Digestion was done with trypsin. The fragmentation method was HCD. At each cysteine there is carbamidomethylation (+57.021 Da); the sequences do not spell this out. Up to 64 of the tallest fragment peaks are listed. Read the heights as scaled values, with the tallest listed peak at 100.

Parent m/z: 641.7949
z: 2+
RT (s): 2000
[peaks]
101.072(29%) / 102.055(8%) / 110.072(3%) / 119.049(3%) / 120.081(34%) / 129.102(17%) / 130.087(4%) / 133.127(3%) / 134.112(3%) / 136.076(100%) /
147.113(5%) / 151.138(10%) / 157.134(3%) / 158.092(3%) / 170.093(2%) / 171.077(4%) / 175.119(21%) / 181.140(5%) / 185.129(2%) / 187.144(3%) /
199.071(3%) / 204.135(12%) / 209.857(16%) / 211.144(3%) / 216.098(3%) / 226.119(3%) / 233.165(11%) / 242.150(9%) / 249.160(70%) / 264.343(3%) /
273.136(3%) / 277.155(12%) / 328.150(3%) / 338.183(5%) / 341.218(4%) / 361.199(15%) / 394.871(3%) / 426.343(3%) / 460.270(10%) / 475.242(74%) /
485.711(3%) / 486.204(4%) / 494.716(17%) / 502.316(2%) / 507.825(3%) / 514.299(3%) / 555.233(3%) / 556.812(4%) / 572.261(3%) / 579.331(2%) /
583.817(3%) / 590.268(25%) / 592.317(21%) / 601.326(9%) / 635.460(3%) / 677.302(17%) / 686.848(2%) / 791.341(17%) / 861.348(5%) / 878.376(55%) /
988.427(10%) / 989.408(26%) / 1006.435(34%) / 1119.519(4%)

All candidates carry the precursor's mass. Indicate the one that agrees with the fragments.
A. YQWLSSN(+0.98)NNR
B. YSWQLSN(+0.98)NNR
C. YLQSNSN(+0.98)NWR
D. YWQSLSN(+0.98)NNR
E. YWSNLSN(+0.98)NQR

C; YLQSNSN(+0.98)NWR.

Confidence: probable, 95%
What each peak is: 136.076: imm. Y; 475.242: y3; 249.160: a2; 878.376: y7; 1006.435: y8; 101.072: imm. Q; 989.408: y8-NH3; 590.268: y4; 175.119: y1; 494.716: y8-H2O(2+); 791.341: y6; 677.302: y5; 361.199: y2; 277.155: b2; 988.427: y8-H2O; 242.150: internal LQ; 861.348: y7-NH3; 1119.519: y9; 572.261: y4-H2O; 216.098: internal QS; 158.092: y1-NH3